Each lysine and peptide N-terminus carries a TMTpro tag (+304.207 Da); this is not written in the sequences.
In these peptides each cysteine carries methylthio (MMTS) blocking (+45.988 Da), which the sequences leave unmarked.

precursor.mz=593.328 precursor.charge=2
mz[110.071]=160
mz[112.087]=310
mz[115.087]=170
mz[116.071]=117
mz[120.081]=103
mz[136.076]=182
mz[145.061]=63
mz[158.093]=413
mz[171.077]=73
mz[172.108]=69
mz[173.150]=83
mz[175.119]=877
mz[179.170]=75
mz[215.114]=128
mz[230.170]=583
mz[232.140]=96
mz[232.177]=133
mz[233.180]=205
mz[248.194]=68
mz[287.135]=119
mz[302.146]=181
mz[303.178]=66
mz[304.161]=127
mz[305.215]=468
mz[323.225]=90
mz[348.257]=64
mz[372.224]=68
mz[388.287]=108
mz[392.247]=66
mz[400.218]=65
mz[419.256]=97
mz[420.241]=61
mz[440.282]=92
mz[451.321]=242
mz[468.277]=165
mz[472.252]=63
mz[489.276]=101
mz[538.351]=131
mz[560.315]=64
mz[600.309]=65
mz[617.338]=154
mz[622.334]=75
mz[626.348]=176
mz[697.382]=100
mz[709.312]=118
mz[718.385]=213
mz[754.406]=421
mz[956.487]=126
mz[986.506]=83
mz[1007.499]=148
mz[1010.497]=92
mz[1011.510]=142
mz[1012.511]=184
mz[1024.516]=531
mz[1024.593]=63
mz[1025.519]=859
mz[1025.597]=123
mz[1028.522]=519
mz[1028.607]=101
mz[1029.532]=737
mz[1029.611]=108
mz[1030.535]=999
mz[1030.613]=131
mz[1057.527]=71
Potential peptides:
1. YTGAGLSGR, 0.99
Mods: only the fixed ones; Chemical formula: C45[13C]7H85N13[15N]2O16; Species: Homo sapiens; Order not shown by the fragments: L6-S7
Fragment ions:
112.087	Imm-R-NH3
136.076	Imm-Y
158.093	y1-NH3
175.119	y1
215.114	y2-NH3
232.140	y2
287.135	internal-TGAG
302.146	y3-NH3
305.215	cleaved tag
440.282	a1
468.277	b1
472.252	y5-NH3
489.276	y5
560.315	y6
600.309	y7-NH3
617.338	y7
626.348	b3
697.382	b4
718.385	y8
754.406	b5

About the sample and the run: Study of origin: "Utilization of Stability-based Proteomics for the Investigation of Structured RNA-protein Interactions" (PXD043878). Organism(s): Homo sapiens. Sample conditions: strain: LNCaP; material: nuclear lysate. Protein cleavage by trypsin. Note that the data were acquired on Orbitrap Exploris 480 with HCD fragmentation.